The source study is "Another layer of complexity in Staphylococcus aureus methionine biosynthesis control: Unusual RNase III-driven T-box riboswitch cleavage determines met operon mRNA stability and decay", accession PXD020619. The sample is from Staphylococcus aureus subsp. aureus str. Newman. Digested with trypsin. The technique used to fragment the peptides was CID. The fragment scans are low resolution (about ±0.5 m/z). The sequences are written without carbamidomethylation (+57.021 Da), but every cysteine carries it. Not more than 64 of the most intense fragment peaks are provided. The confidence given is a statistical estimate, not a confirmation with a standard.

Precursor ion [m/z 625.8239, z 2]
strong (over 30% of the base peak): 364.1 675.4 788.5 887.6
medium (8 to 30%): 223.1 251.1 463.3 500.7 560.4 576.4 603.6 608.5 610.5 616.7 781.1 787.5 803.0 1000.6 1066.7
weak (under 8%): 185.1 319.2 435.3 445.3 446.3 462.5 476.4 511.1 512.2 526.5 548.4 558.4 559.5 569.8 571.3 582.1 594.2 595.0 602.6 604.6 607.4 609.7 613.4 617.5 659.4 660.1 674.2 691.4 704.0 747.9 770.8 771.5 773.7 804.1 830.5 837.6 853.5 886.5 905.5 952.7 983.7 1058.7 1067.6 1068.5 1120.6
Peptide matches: {"SYLVIDNFNR(+10)": "99%"}
PTMs: a heavy SILAC label on R10; Elemental formula: C50[13C]6H85N11[15N]4O17; Share of listed intensity explained: 67%; Bonds covered: 8 of 9; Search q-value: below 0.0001; Protein match: Uncharacterized protein (NWMN_2045, A0A0H3K9S4); Position in protein: 369-378; Species: Staphylococcus aureus; Observed mass: 1249.633 Da
Identified fragments: 185.1 y1, 223.1 a2, 251.1 b2, 364.1 b3, 445.3 b4-H2O, 446.3 y3, 463.3 b4, 500.7 y8++, 548.4 a5, 558.4 b5-H2O, 559.5 b5-H2O 13C, 560.4 y4, 576.4 b5, 616.7 p-H2O++, 675.4 y5, 691.4 b6, 771.5 y6-NH3, 787.5 b7-H2O, 788.5 y6, 887.6 y7, 952.7 b8, 983.7 y8-NH3, 1000.6 y8, 1066.7 b9, 1067.6 b9 13C